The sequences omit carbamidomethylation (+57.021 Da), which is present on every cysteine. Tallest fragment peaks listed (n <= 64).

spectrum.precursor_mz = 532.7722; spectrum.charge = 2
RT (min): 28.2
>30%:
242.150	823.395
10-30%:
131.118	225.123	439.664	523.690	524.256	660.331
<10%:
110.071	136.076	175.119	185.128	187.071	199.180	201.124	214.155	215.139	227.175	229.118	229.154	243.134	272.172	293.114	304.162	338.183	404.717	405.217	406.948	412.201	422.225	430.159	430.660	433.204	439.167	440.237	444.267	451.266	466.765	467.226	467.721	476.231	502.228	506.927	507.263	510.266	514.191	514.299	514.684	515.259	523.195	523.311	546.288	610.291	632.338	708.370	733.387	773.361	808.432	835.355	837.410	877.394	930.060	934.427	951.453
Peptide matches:
#1 LQYNLEER - confident, 99%
Modified residues: none | Chemical formula: C46H73N13O16 | Monoisotopic mass: 1063.5298 Da | Intensity explained: 60% | Neutral mass: 1063.530 Da
Interpreted peaks:
  136.076 imm Y
  175.119 y1
  214.155 a2
  215.139 int. LE-CO
  225.123 b2-NH3
  242.150 b2
  243.134 int. LE
  304.162 y2
  405.217 b3
  412.201 y6++
  433.204 y3
  467.226 y7-H2O++
  467.721 y7-NH3++
  476.231 y7++
  502.228 b4-NH3
  524.256 precursor-NH3++
  546.288 y4
  632.338 b5
  660.331 y5
  823.395 y6
  934.427 y7-NH3
  951.453 y7

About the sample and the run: Conditions of this sample: run type: standard. Fragmentation: HCD. Material: synthetic peptides.